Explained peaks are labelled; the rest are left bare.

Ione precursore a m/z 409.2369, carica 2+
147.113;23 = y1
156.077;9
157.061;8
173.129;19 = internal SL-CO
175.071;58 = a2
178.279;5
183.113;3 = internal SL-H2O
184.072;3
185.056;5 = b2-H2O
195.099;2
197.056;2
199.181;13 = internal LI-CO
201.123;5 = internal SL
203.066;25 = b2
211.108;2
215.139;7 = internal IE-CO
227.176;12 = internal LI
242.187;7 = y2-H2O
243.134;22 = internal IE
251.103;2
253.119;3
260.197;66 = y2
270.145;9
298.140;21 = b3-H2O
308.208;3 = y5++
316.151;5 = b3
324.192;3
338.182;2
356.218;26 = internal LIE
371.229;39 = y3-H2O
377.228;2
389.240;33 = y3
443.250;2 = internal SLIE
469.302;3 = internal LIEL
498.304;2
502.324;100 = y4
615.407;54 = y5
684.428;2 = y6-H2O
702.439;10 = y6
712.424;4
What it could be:
#1 DSLIELK (99%)
Modified residues: none; Elemental formula: C36H64N8O13; Calculated mass: 816.4593 Da; Precursor mass error: -0.0 ppm; Explained intensity: 91%; Bonds covered: 6 of 6; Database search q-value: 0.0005; Source protein: THO complex subunit 2 (THOC2, Q8NI27); Residues: 1426-1432; Species: Homo sapiens

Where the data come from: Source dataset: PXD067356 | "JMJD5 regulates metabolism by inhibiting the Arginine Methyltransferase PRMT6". Organisms in this study: Homo sapiens and Mus musculus. Recorded for this sample: genotype: JMJD5 wild type. The sample was digested using trypsin. The instrument was Orbitrap Fusion Lumos, and the fragmentation method was HCD.